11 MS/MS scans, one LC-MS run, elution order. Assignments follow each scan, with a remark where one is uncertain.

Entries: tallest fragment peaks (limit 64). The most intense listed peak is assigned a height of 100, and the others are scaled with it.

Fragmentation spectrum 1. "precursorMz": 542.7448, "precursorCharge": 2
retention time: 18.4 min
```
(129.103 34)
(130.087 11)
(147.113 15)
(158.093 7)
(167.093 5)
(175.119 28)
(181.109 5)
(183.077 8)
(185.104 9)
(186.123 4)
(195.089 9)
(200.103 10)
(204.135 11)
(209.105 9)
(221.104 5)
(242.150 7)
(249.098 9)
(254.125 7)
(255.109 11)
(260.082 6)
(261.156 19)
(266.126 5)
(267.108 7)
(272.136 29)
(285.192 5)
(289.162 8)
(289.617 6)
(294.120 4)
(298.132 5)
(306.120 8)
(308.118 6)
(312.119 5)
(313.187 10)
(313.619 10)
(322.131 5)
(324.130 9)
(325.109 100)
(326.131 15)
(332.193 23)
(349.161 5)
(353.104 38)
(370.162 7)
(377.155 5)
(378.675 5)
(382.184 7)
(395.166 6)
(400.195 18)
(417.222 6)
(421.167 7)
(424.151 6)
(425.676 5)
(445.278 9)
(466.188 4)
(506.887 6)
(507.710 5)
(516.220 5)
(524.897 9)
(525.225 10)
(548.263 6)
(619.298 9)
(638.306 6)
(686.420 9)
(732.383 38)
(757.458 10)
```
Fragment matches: 175.119 (y_1 +R); 289.162 (y_2 +N); 417.222 (y_3 +Q); 548.263 (y_4 +M); 619.298 (y_5 +A); 732.383 (y_6 +I); 200.103 (b_2 +AQ); 353.104 (b_3 +E[Cation:Al]); 466.188 (b_4 +I); 158.093 (y_1-NH3); 272.136 (y_2-NH3); 400.195 (y_3-NH3); 183.077 (b_2-NH3); 325.109 (a_3)
Best candidate: AQEIAMQNR with an aluminium ion in place of three protons (+23.958 Da); the site is not settled
Probability: 90%

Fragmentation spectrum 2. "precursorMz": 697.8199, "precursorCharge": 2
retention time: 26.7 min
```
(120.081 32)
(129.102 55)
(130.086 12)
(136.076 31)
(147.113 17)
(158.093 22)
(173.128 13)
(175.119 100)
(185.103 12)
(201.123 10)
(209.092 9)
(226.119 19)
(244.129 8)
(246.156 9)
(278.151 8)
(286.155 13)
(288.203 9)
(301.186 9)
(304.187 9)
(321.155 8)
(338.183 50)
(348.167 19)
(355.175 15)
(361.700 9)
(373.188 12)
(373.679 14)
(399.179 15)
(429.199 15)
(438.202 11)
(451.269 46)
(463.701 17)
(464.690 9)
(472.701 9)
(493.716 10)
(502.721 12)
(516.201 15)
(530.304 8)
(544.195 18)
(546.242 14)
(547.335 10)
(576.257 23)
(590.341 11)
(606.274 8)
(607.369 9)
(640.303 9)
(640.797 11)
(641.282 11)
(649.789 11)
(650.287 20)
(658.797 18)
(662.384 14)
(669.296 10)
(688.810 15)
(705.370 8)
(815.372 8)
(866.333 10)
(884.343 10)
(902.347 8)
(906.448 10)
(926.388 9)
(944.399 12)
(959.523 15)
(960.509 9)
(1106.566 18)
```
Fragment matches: 175.119 (y_1 +R); 338.183 (y_2 +Y); 451.269 (y_3 +I); 607.369 (y_4 +R); 361.700 (y_5 2+ +D); 502.721 (y_7 2+ +E[Cation:Al]E); 576.257 (y_8 2+ +F); 640.303 (y_9 2+ +K); 244.129 (b_2 +DK); 544.195 (b_4 +FE[Cation:Al]); 158.093 (y_1-NH3); 321.155 (y_2-NH3); 590.341 (y_4-NH3); 705.370 (y_5-NH3); 493.716 (y_7-H2O 2+); 226.119 (b_2-H2O); 373.188 (b_3-H2O); 516.201 (a_4); 688.810 (precursor-H2O 2+); 120.081 (immonium F); 136.076 (immonium Y)
Best candidate: DKFEEDRIYR + an aluminium ion in place of three protons (+23.958 Da) (site open)
Probability: 90%

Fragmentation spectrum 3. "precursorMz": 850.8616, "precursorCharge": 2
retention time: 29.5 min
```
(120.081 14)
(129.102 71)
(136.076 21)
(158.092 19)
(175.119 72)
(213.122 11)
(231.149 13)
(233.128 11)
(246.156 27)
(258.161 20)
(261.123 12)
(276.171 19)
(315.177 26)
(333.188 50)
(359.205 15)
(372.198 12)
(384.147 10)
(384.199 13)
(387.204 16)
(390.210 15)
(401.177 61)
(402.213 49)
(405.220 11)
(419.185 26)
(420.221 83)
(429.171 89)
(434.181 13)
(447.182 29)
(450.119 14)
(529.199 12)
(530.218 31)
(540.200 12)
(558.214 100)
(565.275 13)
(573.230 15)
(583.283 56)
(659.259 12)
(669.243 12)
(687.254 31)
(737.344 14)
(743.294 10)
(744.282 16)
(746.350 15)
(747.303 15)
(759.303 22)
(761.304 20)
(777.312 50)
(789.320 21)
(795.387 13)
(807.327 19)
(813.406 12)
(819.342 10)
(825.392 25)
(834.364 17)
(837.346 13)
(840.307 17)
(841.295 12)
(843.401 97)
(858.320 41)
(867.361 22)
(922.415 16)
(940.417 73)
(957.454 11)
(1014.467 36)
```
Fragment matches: 175.119 (y_1 +R); 246.156 (y_2 +A); 333.188 (y_3 +S); 420.221 (y_4 +S); 583.283 (y_5 +Y); 746.350 (y_6 +Y); 843.401 (y_7 +P); 1014.467 (y_9 +GN); 276.171 (b_2 +KF); 429.171 (b_3 +E[Cation:Al]); 558.214 (b_4 +E); 687.254 (b_5 +E); 744.282 (b_6 +G); 858.320 (b_7 +N); 158.092 (y_1-NH3); 315.177 (y_3-H2O); 402.213 (y_4-H2O); 565.275 (y_5-H2O); 825.392 (y_7-H2O); 940.417 (y_8-NH3); 258.161 (b_2-H2O); 540.200 (b_4-H2O); 669.243 (b_5-H2O); 840.307 (b_7-H2O); 841.295 (b_7-NH3); 401.177 (a_3); 530.218 (a_4); 659.259 (a_5); 233.128 (PY-CO internal); 261.123 (PY internal); 120.081 (immonium F); 136.076 (immonium Y)
Best candidate: KFEEEGNPYYSSAR + an aluminium ion in place of three protons (+23.958 Da) (site open)
Probability: 90%

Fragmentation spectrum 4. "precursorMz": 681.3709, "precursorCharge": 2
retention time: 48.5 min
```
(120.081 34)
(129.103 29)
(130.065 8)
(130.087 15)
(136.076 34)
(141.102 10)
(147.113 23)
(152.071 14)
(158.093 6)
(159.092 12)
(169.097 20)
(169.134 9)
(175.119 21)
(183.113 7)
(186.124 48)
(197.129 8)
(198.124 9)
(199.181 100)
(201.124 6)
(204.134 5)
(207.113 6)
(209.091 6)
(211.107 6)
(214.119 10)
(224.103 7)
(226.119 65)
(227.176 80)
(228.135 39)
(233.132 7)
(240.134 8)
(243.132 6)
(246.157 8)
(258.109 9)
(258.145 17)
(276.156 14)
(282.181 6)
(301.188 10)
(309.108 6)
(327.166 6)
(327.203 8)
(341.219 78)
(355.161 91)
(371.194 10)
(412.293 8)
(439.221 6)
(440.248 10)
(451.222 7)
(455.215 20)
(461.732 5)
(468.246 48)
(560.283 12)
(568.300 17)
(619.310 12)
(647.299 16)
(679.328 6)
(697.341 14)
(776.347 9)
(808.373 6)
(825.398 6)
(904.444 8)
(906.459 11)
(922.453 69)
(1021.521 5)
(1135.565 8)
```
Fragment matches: no ion series assigned
Best candidate: not identified

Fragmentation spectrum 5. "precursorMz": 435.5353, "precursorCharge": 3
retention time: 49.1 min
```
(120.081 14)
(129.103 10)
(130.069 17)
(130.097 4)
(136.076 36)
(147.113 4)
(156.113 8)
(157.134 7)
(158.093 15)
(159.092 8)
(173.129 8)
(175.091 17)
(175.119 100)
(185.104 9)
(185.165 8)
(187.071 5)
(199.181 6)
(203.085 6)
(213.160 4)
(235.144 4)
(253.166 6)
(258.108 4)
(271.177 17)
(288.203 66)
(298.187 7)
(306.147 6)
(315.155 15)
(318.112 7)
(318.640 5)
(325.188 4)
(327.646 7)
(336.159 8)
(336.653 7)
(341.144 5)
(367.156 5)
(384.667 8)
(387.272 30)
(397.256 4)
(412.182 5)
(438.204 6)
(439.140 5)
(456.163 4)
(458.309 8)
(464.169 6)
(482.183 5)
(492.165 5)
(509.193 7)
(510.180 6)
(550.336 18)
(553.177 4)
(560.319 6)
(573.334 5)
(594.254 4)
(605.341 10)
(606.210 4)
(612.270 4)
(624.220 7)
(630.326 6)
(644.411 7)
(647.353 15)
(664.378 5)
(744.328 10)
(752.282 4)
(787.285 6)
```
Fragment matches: 175.119 (y_1 +R); 288.203 (y_2 +I); 387.272 (y_3 +V); 550.336 (y_4 +Y); 664.378 (y_5 +N); 203.085 (b_2 +MA); 158.093 (y_1-NH3); 271.177 (y_2-NH3); 647.353 (y_5-NH3); 175.091 (a_2); 185.165 (VI-CO internal); 213.160 (VI internal); 439.140 (D[Cation:Al]ALD internal); 136.076 (immonium Y)
Best candidate: MADALDNYVIR, carrying an aluminium ion in place of three protons (+23.958 Da) at an undetermined site
Probability: 90%

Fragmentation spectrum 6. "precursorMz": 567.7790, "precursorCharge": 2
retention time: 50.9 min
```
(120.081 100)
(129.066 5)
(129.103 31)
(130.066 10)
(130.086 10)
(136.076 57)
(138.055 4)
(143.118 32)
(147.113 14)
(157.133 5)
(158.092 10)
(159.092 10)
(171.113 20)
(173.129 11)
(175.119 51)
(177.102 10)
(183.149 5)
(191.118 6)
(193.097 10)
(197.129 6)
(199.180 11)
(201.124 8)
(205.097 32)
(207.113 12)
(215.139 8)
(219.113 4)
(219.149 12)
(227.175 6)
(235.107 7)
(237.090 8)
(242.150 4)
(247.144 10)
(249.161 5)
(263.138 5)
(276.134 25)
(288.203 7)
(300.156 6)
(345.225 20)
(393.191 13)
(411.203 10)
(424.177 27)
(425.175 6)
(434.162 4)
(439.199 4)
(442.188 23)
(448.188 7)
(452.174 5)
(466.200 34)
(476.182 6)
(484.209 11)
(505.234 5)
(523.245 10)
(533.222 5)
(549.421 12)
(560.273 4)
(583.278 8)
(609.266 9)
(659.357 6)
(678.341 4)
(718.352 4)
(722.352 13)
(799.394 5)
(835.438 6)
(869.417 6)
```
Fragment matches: 175.119 (y_1 +R); 288.203 (y_2 +L); 345.225 (y_3 +G); 484.209 (y_4 +D[Cation:Al]); 583.278 (y_5 +V); 205.097 (b_2 +FG); 276.134 (b_3 +A); 439.199 (b_4 +Y); 158.092 (y_1-NH3); 466.200 (y_4-H2O); 177.102 (a_2); 411.203 (a_4); 129.066 (GA internal); 143.118 (GL-CO internal); 171.113 (GL internal); 207.113 (AY-CO internal); 235.107 (AY internal); 120.081 (immonium F); 136.076 (immonium Y)
Best candidate: FGAYIVDGLR with an aluminium ion in place of three protons (+23.958 Da); the site is not settled
Probability: 90%

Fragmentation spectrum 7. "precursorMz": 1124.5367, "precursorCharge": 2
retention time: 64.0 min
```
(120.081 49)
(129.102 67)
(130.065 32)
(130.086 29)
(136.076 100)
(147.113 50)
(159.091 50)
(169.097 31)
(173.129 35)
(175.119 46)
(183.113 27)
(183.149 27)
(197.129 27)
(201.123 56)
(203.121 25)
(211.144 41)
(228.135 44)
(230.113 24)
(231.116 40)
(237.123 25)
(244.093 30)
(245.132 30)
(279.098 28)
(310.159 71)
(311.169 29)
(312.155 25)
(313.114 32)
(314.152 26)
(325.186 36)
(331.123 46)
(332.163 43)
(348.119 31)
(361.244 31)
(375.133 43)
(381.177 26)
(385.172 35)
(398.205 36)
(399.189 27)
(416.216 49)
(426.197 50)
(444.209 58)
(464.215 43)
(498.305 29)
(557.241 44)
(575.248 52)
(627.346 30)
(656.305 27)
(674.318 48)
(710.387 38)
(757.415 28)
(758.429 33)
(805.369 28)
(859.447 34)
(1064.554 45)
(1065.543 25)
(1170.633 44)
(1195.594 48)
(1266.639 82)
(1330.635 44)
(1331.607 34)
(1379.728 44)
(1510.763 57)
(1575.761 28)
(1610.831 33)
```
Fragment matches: 147.113 (y_1 +K); 361.244 (y_3 +TI); 498.305 (y_4 +H); 627.346 (y_5 +E); 1330.635 (y_9); 244.093 (b_3 +AGD); 331.123 (b_4 +S); 444.209 (b_5 +L); 575.248 (b_6 +M); 674.318 (b_7 +V); 805.369 (b_8 +M); 129.102 (y_1-H2O); 130.086 (y_1-NH3); 1195.594 (y_8-CH4SO); 1266.639 (y_9-CH4SO); 1510.763 (y_11-CH4SO); 313.114 (b_4-H2O); 426.197 (b_5-H2O); 557.241 (b_6-H2O); 656.305 (b_7-H2O); 416.216 (a_5); 314.152 (SLM-H2O internal); 332.163 (SLM internal)
Best candidate: AGDSLMVMIAM[Oxidation]K[Biotin]MEHTIK
Probability: 50%
Competing matches: AGDSLMVMIAMK[Biotin]M[Oxidation]EHTIK, 35%; none of these, 15%

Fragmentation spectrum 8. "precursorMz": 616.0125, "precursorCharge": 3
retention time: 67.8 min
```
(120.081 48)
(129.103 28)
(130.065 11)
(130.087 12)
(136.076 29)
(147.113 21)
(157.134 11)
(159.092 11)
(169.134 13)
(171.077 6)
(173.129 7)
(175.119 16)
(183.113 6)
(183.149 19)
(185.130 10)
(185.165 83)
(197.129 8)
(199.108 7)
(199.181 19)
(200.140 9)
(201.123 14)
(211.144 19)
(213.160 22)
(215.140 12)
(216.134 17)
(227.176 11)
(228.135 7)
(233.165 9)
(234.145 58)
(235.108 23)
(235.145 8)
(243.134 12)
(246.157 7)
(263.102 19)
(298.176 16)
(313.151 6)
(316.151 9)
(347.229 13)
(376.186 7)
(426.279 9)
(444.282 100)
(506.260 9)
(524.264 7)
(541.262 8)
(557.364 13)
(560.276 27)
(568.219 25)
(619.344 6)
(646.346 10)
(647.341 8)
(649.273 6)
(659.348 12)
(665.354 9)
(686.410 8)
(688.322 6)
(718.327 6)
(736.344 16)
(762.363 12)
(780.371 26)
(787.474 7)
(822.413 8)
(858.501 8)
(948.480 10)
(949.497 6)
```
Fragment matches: 147.113 (y_1 +K); 234.145 (y_2 +S); 347.229 (y_3 +L); 444.282 (y_4 +P); 557.364 (y_5 +I); 686.410 (y_6 +E); 213.160 (b_2 +LV); 780.371 (b_7); 129.103 (y_1-H2O); 130.087 (y_1-NH3); 216.134 (y_2-H2O); 647.341 (b_6-H2O); 762.363 (b_7-H2O); 185.165 (a_2); 157.134 (AL-CO internal); 169.134 (PV-CO internal); 173.129 (LS-CO internal); 183.113 (LS-H2O internal); 183.149 (IP-CO internal); 185.130 (AL internal); 197.129 (PV internal); 199.181 (II-CO internal); 201.123 (LS internal); 211.144 (IP internal); 215.140 (LE-CO internal); 227.176 (II internal); 243.134 (LE internal); 298.176 (PLS internal)
Best candidate: LVSDIIDPVALEIPLSK with an aluminium ion in place of three protons (+23.958 Da) (unlocalised)
Probability: 90%

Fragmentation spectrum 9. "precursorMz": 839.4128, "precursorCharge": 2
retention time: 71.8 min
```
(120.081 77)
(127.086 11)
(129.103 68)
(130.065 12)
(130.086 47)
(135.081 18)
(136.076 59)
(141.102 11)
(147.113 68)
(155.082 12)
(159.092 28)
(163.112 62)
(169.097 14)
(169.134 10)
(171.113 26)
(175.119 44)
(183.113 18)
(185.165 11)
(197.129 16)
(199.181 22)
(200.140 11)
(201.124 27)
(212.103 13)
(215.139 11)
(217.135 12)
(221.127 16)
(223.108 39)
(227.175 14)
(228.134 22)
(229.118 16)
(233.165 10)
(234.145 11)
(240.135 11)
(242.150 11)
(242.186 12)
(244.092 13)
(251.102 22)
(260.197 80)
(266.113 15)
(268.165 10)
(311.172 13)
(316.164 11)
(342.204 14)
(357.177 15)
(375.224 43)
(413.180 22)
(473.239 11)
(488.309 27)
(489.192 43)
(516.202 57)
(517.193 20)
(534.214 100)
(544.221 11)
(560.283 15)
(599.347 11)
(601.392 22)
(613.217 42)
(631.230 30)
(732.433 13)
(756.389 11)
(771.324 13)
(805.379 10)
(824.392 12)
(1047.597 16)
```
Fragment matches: 147.113 (y_1 +K); 260.197 (y_2 +L); 375.224 (y_3 +D); 488.309 (y_4 +L); 601.392 (y_5 +L); 732.433 (y_6 +M); 1047.597 (y_9 +PAF); 251.102 (b_2 +SY); 517.193 (b_4 +LE[Cation:Al]); 631.230 (b_5 +N); 129.103 (y_1-H2O); 130.086 (y_1-NH3); 242.186 (y_2-H2O); 613.217 (b_5-H2O); 223.108 (a_2); 489.192 (a_4); 316.164 (PAF internal); 342.204 (LLD internal); 120.081 (immonium F); 136.076 (immonium Y)
Best candidate: SYLENPAFMLLDLK, carrying an aluminium ion in place of three protons (+23.958 Da) at an undetermined site
Probability: 90%

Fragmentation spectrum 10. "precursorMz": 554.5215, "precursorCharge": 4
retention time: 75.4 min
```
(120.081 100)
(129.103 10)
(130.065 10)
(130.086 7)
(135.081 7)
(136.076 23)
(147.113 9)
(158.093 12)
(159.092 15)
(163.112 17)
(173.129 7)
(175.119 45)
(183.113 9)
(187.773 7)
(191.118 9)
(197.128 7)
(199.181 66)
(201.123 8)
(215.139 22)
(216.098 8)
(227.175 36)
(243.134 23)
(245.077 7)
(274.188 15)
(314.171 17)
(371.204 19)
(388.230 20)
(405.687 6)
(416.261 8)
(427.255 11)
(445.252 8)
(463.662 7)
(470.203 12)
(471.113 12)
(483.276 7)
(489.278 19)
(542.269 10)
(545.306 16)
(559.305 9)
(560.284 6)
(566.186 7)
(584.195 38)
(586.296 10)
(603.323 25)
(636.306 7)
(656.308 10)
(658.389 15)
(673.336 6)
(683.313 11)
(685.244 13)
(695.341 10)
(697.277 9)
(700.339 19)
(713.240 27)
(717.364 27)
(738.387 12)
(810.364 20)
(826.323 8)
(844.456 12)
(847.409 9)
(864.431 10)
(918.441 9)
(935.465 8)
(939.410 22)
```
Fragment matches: 175.119 (y_1 +R); 274.188 (y_2 +V); 388.230 (y_3 +N); 489.278 (y_4 +T); 603.323 (y_5 +N); 717.364 (y_6 +N); 864.431 (y_7 +F); 935.465 (y_8 +A); 227.175 (b_2 +LL); 695.341 (b_6); 810.364 (b_7 +D); 939.410 (b_8 +E); 158.093 (y_1-NH3); 371.204 (y_3-NH3); 586.296 (y_5-NH3); 700.339 (y_6-NH3); 847.409 (y_7-NH3); 918.441 (y_8-NH3); 199.181 (a_2); 215.139 (EL-CO internal); 216.098 (NT internal); 243.134 (EL internal); 245.077 (DE internal); 471.113 (E[Cation:Al]AMD internal); 120.081 (immonium F)
Best candidate: LLLEAMDELEVAFNNTNVR plus an aluminium ion in place of three protons (+23.958 Da), site not determined
Probability: 90%

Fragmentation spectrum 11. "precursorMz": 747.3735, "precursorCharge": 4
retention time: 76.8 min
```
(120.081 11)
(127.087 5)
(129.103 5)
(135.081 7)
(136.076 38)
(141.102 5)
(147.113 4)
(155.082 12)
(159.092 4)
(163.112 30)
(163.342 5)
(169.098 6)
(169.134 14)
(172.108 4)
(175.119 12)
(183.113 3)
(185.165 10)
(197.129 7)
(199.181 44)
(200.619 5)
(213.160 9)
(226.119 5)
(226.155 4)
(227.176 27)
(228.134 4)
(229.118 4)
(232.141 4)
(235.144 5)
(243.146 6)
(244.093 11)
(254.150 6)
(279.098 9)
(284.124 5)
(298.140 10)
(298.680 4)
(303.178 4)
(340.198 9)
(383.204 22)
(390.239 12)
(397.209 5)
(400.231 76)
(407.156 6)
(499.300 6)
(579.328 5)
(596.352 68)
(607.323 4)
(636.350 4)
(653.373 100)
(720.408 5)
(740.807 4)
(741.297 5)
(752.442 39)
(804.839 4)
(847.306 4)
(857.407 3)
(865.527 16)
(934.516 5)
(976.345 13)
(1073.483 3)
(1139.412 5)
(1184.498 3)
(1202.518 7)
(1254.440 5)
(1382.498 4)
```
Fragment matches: 175.119 (y_1 +R); 232.141 (y_2 +G); 303.178 (y_3 +A); 400.231 (y_4 +P); 200.619 (y_4 2+); 499.300 (y_5 +V); 596.352 (y_6 +P); 298.680 (y_6 2+); 653.373 (y_7 +G); 752.442 (y_8 +V); 865.527 (y_9 +L); 227.176 (b_2 +II); 390.239 (b_3 +Y); 857.407 (b_8); 1073.483 (b_10 +SE); 1202.518 (b_11 +E); 383.204 (y_4-NH3); 579.328 (y_6-NH3); 636.350 (y_7-NH3); 1184.498 (b_11-H2O); 199.181 (a_2); 127.087 (GP-CO internal); 141.102 (PA-CO internal); 155.082 (GP internal); 169.098 (PA internal); 169.134 (PV-CO internal); 185.165 (VL-CO internal); 197.129 (PV internal); 213.160 (VL internal); 226.119 (PAG internal); 228.134 (QV internal); 229.118 (LD internal); 244.093 (DQ internal); 254.150 (VGP internal); 279.098 (YD internal); 407.156 (YDQ internal); 136.076 (immonium Y)
Best candidate: IIYVGSAESEEYDQVLDSVLVGPVPAGR with an aluminium ion in place of three protons (+23.958 Da); the site is not settled
Probability: 90%

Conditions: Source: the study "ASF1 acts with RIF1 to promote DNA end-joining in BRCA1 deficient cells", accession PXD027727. The sample analysed here came from Homo sapiens. Conditions of this sample: strain: HEK293T; material: cells; genotype: overexpression of SFB-tagged ASF1A; treatment: bait: SFB-ASF1A; extract: tandem affinity purification. The digesting enzyme was trypsin. MS/MS on Q Exactive HF, fragmentation by HCD.